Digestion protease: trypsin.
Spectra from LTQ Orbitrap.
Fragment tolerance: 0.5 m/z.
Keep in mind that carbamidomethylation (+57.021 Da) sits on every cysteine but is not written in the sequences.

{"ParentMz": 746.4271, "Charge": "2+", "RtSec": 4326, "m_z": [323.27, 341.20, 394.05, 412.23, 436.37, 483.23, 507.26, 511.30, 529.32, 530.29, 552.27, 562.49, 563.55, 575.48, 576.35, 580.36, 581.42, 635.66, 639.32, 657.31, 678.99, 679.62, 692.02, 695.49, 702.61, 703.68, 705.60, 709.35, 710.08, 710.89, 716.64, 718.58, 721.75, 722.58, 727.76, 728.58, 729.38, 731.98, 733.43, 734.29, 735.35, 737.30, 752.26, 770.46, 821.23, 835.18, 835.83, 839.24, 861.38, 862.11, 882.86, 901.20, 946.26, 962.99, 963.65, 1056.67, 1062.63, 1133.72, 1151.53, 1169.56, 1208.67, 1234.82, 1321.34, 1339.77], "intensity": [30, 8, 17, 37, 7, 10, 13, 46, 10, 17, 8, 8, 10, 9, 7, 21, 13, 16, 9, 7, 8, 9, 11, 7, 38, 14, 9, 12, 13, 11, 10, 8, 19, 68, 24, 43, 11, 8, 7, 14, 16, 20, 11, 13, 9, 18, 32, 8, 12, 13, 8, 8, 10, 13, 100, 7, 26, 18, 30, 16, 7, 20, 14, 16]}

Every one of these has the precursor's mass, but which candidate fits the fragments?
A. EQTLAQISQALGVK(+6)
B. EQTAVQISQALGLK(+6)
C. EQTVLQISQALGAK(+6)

EQTAVQISQALGLK(+6) (B). The b and y ion matches total 5 for A, 16 for B and 5 for C.

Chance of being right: 0.99
Ions assigned: 323.27: y3; 436.37: y4; 507.26: y5; 635.66: y6; 722.58: y7; 835.83: y8; 963.65: y9; 1062.63: y10; 1133.72: y11; 1234.82: y12; 529.32: b5; 657.31: b6; 770.46: b7; 1056.67: b10; 1169.56: b11; 1339.77: b13; 341.20: b3-H2O; 412.23: b4-H2O; 511.30: b5-H2O; 639.32: b6-H2O; 839.24: b8-H2O; 1151.53: b11-H2O; 1208.67: b12-H2O; 737.30: prec-H2O²⁺